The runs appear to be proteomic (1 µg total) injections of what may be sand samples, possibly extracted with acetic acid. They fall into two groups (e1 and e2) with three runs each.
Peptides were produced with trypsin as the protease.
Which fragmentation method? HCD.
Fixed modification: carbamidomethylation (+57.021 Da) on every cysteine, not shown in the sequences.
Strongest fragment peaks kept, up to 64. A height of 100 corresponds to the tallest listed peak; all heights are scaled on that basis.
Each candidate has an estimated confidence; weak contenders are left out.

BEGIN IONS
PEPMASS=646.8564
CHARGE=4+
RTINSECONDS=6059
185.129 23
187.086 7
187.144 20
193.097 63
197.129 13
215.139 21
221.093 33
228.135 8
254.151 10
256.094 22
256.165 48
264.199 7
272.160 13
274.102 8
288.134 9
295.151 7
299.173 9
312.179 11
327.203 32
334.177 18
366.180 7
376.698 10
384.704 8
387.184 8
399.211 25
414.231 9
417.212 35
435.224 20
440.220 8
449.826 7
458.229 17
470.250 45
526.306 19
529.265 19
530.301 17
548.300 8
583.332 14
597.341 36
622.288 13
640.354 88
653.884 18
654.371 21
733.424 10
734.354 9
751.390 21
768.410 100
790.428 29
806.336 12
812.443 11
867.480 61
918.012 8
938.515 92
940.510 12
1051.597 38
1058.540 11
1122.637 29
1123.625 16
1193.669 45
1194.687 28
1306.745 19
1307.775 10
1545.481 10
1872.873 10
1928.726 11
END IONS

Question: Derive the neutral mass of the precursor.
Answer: That works out to 2583.396 Da: (m/z − 1.00728) × 4.

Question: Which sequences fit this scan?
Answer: GYITLWTGIDSAIAALAVQGIASHR (confidence 0.99)

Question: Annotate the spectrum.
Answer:
internal AI: 185.129
internal IT-CO: 187.144
a2: 193.097
internal IT-H2O: 197.129
internal IT: 215.139
b2: 221.093
internal VQ: 228.135
internal TGI-H2O: 254.151
internal DSA-H2O: 256.094
internal AIA: 256.165
internal TGI: 272.160
internal DSA: 274.102
internal WT: 288.134
y2-NH3: 295.151
internal AVQ: 299.173
y2: 312.179
internal AIAA: 327.203
b3: 334.177
y7(2+): 384.704
internal TGID: 387.184
y3: 399.211
b4-H2O: 417.212
b4: 435.224
y4: 470.250
y10(2+): 526.306
b5-H2O: 530.301
b5: 548.300
y5: 583.332
y12(2+): 597.341
y6: 640.354
y13(2+): 653.884
y7-NH3: 751.390
y7: 768.410
y16(2+): 790.428
y8: 867.480
y9: 938.515
y10: 1051.597
y11: 1122.637
y12: 1193.669
y13: 1306.745

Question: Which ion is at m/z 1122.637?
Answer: For m/z 1122.637, the assignment is y11: the last 11 residues (ALAVQGIASHR), charge 1+.